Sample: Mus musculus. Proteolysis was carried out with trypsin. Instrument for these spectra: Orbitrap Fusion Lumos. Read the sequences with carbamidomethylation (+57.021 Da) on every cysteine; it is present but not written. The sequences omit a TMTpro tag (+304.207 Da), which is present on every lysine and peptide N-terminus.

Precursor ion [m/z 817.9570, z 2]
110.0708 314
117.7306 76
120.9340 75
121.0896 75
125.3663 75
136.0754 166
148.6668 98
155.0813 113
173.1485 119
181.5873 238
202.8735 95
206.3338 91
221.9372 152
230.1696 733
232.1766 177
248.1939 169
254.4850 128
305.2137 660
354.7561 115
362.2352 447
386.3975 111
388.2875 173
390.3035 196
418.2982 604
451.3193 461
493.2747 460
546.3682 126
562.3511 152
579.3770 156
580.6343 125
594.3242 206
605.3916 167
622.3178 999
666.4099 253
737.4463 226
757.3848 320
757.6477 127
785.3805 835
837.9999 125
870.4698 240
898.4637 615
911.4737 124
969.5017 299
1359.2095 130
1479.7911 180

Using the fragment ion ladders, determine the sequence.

The precursor, m/z 817.9570 with charge state 2+, has neutral mass 1633.899 Da.

The y ions, taken from the C-terminus, build up from water plus a proton (19.018):
y1 451.3193: +432.3015 = K(+304.21)
y2 579.3770: +128.0577 = Q
y3 666.4099: +87.0329 = S
y4 737.4463: +71.0364 = A
MH+ minus the last y ion: 897.46 = unidentified residues

b series (read from the N-terminus; start 1.007, a proton):
b1 362.2352: +361.2279 = G with the terminal +304.21
b2 493.2747: +131.0395 = M
b3 622.3178: +129.0431 = E
b4 785.3805: +163.0627 = Y
b5 898.4637: +113.0832 = L/I
b6 969.5017: +71.0380 = A
Whole peptide (MH+, less water) minus the last b ion: 647.39 = unidentified residues

The matched sequence, GMEYLASQK, has a theoretical mass of 1633.899 Da. Note that the steps do not separate L from I.

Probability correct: 99%
Ion assignments: y1 (451.3193), y2 (579.3770), y3 (666.4099), y4 (737.4463), b1 (362.2352), b2 (493.2747), b3 (622.3178), b4 (785.3805), b5 (898.4637), b6 (969.5017), y2-NH3 (562.3511), a3 (594.3242), a4 (757.3848), a5 (870.4698), imm. Y (136.0754), cleaved tag (305.2137)